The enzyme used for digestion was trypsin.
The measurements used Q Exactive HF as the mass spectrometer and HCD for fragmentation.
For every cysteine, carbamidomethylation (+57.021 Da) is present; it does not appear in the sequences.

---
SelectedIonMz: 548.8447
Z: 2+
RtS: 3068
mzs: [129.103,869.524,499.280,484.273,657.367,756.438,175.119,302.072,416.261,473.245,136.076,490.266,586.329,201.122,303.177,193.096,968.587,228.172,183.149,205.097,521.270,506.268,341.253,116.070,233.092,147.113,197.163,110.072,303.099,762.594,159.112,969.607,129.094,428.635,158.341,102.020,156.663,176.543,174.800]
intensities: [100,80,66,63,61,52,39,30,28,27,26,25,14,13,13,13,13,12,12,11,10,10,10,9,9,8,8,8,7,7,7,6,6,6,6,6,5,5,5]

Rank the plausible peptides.
KVIVALPNSR, probability 0.99

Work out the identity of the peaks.
175.119: y1
228.172: b2
341.253: b3
473.245: y4
586.329: y5
657.367: y6
756.438: y7
869.524: y8
968.587: y9

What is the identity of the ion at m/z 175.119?
It is y1 at m/z 175.119: the last residue (R), charge 1+.